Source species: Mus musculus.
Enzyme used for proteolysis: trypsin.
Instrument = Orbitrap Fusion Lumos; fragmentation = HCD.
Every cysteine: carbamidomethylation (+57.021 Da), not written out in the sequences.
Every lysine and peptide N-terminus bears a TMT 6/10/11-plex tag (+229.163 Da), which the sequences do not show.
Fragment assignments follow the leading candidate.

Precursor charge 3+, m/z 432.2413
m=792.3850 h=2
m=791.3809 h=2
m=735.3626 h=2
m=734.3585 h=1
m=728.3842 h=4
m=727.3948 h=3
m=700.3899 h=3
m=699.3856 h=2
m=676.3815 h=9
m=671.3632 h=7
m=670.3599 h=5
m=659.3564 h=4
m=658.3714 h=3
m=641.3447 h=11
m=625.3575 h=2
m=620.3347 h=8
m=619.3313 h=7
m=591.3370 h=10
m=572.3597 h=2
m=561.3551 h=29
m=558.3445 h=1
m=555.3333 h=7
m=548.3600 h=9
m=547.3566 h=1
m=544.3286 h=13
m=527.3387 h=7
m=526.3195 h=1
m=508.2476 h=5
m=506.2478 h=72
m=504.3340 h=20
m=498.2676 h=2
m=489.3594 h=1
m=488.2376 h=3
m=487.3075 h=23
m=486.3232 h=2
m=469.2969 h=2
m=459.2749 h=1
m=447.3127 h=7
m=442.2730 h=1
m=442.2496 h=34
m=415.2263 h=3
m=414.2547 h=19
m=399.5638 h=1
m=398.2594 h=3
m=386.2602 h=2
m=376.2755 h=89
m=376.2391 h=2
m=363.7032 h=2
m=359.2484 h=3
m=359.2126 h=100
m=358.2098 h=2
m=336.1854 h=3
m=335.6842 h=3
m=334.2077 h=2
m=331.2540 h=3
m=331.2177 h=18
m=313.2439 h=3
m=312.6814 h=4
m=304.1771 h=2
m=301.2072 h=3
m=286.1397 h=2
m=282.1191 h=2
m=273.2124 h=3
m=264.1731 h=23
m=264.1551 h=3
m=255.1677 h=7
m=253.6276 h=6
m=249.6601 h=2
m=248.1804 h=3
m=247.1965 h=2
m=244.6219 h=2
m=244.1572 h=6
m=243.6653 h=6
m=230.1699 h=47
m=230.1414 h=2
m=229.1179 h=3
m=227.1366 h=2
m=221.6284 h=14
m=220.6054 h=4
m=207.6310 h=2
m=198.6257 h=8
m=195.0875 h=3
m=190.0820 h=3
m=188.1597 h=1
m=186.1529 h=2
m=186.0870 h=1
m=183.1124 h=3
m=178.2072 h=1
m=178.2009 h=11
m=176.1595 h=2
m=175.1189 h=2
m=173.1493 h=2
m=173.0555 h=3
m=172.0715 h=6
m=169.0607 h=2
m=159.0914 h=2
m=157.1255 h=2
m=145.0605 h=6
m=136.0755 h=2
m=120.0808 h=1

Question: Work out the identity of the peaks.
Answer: 376.2755: y1, 504.3340: y2, 561.3551: y3, 676.3815: y4, 359.2126: b1, 506.2478: b2, 619.3313: b3, 734.3585: b4, 791.3809: b5, 359.2484: y1-NH3, 486.3232: y2-H2O, 487.3075: y2-NH3, 244.1572: y2-NH3++, 544.3286: y3-NH3, 658.3714: y4-H2O, 659.3564: y4-NH3, 442.2496: b2-CH4SO, 488.2376: b2-H2O, 555.3333: b3-CH4SO, 670.3599: b4-CH4SO, 331.2177: a1, 591.3370: a3, 145.0605: int(N[Deamidated]G-CO), 173.0555: int(N[Deamidated]G), 186.0870: int(GQ), 229.1179: int(LN[Deamidated]), 286.1397: int(LN[Deamidated]G), 230.1699: whole tag

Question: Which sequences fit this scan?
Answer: EM[Oxidation]LN[Deamidated]GQK, 99%

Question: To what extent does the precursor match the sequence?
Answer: The error is +1.3 ppm relative to the theoretical m/z of 432.2408.

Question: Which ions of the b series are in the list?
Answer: b1, b2, b3, b4 and b5.

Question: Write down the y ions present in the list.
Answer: y1, y2, y3 and y4.